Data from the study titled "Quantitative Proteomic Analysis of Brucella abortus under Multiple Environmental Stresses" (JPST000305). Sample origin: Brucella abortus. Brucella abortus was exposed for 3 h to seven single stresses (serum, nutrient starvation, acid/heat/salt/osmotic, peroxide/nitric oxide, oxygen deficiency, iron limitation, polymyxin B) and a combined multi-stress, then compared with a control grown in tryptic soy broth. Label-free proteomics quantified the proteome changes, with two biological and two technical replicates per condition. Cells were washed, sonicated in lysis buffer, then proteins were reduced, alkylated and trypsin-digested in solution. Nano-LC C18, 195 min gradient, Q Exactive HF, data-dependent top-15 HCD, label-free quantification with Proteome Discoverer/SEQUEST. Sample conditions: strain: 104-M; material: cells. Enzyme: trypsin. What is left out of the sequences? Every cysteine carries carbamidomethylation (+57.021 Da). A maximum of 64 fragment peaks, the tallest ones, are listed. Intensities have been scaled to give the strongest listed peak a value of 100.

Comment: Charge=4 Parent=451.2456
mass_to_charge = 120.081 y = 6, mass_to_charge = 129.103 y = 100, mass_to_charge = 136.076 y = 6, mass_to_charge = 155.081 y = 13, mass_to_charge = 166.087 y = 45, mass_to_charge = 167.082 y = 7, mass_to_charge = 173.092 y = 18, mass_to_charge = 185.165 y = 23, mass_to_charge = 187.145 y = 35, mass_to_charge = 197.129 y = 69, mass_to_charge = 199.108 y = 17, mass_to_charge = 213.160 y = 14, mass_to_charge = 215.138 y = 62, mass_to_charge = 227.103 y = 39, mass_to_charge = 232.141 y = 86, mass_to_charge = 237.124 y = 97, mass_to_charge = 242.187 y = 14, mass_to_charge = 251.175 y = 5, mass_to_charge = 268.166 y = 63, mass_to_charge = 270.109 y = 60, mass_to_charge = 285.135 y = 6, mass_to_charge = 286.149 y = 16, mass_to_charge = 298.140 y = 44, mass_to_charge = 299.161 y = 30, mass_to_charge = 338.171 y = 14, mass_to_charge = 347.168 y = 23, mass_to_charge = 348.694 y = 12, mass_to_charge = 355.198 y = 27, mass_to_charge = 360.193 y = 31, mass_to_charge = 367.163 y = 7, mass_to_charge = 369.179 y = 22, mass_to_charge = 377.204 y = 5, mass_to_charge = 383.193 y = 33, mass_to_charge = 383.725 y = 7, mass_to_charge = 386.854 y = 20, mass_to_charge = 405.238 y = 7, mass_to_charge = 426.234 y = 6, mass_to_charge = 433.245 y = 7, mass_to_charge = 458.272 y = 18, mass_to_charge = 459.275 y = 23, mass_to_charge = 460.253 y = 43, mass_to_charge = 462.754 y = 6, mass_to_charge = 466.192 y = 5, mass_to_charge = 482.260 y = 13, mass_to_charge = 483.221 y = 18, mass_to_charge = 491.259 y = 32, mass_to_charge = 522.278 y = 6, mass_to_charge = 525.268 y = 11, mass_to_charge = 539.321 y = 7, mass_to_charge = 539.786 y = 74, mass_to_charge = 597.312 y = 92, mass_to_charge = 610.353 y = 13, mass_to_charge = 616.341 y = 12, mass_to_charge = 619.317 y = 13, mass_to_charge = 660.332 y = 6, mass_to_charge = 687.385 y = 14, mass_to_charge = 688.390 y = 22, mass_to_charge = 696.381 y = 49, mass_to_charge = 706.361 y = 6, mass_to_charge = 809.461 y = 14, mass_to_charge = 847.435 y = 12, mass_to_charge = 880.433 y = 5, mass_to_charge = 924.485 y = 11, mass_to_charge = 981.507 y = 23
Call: LKPEAANPGDIVHIDGR [99%]
Chemical formula: C78H128N24O25
Calculated monoisotopic mass: 1800.9482 Da
Mass error: +2.8 ppm
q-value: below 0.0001
Observed mass: 1800.953 Da
Peak annotations:
- 232.141: y2 +GR
- 347.168: y3 +D
- 460.253: y4 +I
- 597.312: y5 +H
- 299.161: y5²⁺
- 696.381: y6 +V
- 348.694: y6²⁺
- 809.461: y7 +I
- 405.238: y7²⁺
- 924.485: y8 +D
- 462.754: y8²⁺
- 981.507: y9 +G
- 491.259: y9²⁺
- 539.786: y10²⁺ +P
- 360.193: y10³⁺
- 242.187: b2 +LK
- 539.321: b5 +PEA
- 610.353: b6 +A
- 482.260: y9-H2O²⁺
- 270.109: PGD internal
- 298.140: PEA internal
- 355.198: KPE internal
- 369.179: PEAA internal
- 383.193: PGDI internal
- 426.234: KPEA internal
- 483.221: PEAAN internal
- 619.317: PGDIVH internal